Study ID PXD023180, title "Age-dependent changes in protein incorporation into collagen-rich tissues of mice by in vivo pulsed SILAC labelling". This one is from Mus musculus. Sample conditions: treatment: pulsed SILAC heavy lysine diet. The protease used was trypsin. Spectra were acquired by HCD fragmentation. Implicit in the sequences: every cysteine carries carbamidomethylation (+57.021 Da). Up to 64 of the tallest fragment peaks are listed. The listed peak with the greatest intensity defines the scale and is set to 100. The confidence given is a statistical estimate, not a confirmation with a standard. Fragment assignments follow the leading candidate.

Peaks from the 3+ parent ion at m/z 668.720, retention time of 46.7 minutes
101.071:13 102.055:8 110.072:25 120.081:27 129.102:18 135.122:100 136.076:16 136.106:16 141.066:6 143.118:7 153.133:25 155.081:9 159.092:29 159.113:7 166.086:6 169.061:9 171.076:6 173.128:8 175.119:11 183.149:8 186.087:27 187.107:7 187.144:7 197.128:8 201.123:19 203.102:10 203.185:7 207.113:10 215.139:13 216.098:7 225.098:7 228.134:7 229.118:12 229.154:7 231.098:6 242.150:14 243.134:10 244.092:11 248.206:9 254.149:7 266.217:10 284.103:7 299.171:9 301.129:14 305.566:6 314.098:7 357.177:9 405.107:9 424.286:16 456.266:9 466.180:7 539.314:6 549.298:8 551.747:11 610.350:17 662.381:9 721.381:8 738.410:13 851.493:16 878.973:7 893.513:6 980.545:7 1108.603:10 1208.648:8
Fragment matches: {"y1 +K(+6)": 153.133, "y2 +I": 266.217, "y4 +SA": 424.286, "y5 +D": 539.314, "y6 +A": 610.350, "y7 +Q": 738.410, "y8 +L": 851.493, "y11 +DLE": 1208.648, "y16^2+": 878.973, "b2 +K(+6)L": 248.206, "b5 +EGD": 549.298, "b6 +L": 662.381, "b8^2+ +K(+6)D": 456.266, "y1-H2O": 135.122, "y1-NH3": 136.106, "y7-NH3": 721.381, "b8-H2O": 893.513, "imm Q": 101.071, "imm E": 102.055}
Possible sequences:
  K(+6)LEGDLK(+6)DLELQADSAIK(+6), confident, 99%
Molecular formula: C68[13C]18H148N22O31; Intensity explained: 39%; Backbone bonds with an ion: 12 of 17; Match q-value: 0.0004; Precursor neutral mass: 2003.138 Da; Order taken from the database: K1-L2, E3-D5, L9-E10, S15-A16